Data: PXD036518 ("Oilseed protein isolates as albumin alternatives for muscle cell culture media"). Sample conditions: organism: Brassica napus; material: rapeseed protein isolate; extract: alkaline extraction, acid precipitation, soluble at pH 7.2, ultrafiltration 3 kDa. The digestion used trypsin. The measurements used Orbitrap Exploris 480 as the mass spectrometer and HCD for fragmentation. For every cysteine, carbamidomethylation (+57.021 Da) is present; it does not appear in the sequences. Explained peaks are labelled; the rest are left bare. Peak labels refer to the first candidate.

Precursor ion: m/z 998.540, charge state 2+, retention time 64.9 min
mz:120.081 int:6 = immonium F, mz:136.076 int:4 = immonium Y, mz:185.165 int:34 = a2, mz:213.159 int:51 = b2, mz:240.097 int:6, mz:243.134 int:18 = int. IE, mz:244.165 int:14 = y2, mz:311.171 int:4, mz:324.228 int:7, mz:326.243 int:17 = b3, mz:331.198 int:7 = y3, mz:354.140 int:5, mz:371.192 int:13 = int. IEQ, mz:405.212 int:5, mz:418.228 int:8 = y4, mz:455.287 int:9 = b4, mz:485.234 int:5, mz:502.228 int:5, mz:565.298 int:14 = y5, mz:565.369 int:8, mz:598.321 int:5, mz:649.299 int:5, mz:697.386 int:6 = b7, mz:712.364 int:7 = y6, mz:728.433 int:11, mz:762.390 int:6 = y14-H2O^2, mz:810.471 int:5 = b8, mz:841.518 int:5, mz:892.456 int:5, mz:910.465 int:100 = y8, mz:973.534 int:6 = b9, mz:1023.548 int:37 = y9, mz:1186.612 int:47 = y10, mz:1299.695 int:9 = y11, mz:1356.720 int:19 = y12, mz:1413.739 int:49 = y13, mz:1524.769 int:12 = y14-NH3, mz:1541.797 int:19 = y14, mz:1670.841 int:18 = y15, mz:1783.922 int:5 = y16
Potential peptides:
#1 VIIEQGGLYLPTFFSSPK, 45%
#2 LVIEQGGLYLPTFFSSPK, 45%
Observed mass: 1995.065 Da